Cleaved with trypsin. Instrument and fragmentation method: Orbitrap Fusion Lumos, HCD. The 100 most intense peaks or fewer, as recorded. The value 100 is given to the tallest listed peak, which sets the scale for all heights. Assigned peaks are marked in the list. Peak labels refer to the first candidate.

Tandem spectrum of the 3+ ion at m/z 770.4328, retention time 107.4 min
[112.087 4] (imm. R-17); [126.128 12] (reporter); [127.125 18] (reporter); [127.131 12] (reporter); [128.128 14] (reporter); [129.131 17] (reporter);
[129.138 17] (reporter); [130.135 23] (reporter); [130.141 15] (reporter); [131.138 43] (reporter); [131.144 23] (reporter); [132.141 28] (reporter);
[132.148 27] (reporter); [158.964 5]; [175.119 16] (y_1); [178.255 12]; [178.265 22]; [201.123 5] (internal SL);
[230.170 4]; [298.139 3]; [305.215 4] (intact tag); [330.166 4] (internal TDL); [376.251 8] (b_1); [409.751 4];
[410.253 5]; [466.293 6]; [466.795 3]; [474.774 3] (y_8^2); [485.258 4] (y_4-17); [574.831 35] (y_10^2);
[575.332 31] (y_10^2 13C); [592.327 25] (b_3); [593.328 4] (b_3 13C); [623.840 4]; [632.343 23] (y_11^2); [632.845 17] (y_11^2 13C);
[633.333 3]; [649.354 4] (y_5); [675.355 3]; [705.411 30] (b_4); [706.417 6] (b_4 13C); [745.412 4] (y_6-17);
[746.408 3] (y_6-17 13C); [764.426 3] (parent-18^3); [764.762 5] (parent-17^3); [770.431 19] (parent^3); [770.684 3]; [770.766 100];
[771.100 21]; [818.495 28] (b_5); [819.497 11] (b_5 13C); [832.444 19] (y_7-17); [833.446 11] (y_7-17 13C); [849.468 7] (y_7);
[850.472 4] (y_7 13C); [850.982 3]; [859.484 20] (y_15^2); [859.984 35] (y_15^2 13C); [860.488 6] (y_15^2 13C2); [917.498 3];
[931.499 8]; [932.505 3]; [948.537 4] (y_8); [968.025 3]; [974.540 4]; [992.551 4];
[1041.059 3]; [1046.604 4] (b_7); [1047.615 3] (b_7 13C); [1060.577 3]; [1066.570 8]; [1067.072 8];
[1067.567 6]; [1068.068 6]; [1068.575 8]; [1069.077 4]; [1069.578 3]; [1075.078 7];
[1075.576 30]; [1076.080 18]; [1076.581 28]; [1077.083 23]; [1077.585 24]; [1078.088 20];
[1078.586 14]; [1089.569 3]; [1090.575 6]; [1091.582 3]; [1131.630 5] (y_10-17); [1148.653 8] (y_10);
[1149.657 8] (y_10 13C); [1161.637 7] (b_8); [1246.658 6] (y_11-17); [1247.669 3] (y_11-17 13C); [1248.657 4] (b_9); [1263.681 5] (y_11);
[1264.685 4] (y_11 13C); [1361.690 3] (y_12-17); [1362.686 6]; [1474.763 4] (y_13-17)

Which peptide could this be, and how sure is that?
[TMTpro]-ATDLLLDDSLVSLFGNRR
Match probability: 0.99